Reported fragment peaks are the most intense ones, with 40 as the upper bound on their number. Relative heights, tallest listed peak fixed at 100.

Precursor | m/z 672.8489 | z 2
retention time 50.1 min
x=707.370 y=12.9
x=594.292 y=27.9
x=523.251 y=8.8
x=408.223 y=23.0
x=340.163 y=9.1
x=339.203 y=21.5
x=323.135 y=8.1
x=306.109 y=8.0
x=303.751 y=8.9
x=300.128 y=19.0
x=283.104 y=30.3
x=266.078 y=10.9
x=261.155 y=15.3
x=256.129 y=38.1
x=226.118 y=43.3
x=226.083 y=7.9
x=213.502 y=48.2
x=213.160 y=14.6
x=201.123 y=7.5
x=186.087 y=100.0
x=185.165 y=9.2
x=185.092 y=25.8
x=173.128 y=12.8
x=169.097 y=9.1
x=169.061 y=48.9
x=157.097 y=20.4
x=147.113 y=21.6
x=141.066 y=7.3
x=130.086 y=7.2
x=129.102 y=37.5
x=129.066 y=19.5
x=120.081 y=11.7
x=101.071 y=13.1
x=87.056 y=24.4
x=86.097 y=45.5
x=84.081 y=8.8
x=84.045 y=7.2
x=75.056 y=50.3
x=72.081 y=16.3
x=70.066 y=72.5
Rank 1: GQNPQLIADFNK (firm, 99%)
Mods: none | Elemental formula: C59H93N17O19 | Calculated mass: 1343.6834 Da | Precursor mass error: -0.1 ppm | Bond coverage: 8 of 11 | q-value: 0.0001 | Order not shown by the fragments: G1-Q2, P4-L6
Marked peaks:
- 70.066: P immonium
- 84.045: Q-NH3 immonium
- 84.081: K-NH3 immonium
- 86.097: L/I immonium
- 87.056: N immonium
- 101.071: Q immonium
- 120.081: F immonium
- 129.102: y1-H2O+
- 130.086: y1-NH3+
- 147.113: y1+
- 169.061: b2-NH3+
- 186.087: b2+
- 226.118: PQ internal
- 261.155: y2+
- 283.104: b3-NH3+
- 300.128: b3+
- 339.203: PQL internal
- 340.163: QNP internal
- 408.223: y3+
- 523.251: y4+
- 594.292: y5+
- 707.370: y6+

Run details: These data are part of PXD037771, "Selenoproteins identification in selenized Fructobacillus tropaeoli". The material is from Fructobacillus tropaeoli. Sample conditions: strain: CRL 2034; material: cell-free extract; medium: MRSf; time: 24 h growth; extract: size-exclusion chromatography selenium peak fraction, trypsin digest. The protease here was trypsin. Fragmentation by HCD; spectra measured on Q Exactive HF.